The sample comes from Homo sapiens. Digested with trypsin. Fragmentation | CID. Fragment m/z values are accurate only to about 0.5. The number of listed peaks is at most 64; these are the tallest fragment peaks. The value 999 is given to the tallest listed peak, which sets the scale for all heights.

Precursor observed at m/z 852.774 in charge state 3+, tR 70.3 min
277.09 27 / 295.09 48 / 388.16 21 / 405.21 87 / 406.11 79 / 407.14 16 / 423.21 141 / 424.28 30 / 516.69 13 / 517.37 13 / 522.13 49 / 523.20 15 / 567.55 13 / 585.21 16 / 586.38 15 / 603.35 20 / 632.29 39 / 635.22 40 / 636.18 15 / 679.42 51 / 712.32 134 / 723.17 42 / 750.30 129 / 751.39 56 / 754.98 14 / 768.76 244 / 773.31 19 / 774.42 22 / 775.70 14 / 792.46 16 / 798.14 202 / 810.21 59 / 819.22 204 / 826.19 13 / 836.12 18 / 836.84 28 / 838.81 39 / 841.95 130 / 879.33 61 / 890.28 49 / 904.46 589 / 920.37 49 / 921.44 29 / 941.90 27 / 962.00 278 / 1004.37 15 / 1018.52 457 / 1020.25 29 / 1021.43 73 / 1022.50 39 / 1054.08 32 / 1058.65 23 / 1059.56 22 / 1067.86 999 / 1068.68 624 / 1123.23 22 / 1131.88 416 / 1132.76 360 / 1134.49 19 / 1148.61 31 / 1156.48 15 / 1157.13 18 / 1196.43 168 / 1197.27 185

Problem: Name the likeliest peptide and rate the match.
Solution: [TMT6plex]-LQVEHPVTEC[Carbamidomethyl]ITGLDLVQEM[Oxidation]
How sure: 99%

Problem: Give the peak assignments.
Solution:
277.09 → y2-H2O
295.09 → y2
405.21 → y3-H2O
423.21 → y3
424.28 → y3 isotope
522.13 → y4
523.20 → y4 isotope
635.22 → y5
636.18 → y5 isotope
712.32 → b10++
750.30 → y6
751.39 → y6 isotope
768.76 → b11++
819.22 → b12++
904.46 → b14++
920.37 → y8
921.44 → y8 isotope
1018.52 → b16++
1021.43 → y9
1022.50 → y9 isotope
1058.65 → b17-H2O++
1067.86 → b17++
1131.88 → b18++
1134.49 → y10
1196.43 → b19++

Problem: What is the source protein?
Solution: Propionyl-CoA carboxylase alpha chain, mitochondrial (PCCA, P05165), residues 354 to 373.

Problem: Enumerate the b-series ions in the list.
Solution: b10, b11, b12, b14, b16, b17, b18 and b19.

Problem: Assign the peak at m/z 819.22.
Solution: At m/z 819.22: b12++, corresponding to the first 12 residues (LQVEHPVTECIT), charge 2+.